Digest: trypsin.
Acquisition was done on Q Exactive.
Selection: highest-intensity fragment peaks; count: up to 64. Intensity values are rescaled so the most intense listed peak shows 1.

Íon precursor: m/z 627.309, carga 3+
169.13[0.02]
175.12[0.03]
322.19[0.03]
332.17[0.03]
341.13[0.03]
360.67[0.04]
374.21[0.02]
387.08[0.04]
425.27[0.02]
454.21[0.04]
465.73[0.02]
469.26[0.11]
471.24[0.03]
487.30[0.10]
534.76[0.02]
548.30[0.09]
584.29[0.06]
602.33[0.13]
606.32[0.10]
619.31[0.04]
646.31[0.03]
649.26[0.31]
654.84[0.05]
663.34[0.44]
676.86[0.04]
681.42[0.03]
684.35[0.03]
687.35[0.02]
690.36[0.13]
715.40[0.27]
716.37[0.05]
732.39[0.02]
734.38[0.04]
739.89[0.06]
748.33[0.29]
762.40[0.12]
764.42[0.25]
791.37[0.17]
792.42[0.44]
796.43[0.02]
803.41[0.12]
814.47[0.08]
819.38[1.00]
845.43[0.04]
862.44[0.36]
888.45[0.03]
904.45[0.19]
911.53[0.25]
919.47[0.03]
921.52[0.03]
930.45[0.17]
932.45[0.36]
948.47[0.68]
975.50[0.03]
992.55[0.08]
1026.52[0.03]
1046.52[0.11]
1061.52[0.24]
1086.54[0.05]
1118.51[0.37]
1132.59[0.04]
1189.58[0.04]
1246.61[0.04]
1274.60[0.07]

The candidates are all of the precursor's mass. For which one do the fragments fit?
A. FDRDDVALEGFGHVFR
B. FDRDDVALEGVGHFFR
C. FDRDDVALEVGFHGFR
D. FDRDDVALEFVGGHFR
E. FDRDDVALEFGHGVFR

B.

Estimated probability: 99%
Explained peaks: 175.12 y1, 322.19 y2, 332.17 y5(2+), 465.73 y8-H2O(2+), 469.26 y3, 606.32 y4, 646.31 y5-NH3, 649.26 b5, 663.34 y5, 748.33 b6, 762.40 y6, 904.45 a8, 930.45 y8-H2O, 932.45 b8, 948.47 y8, 1118.51 b10, 1132.59 y10, 1246.61 a12, 1274.60 b12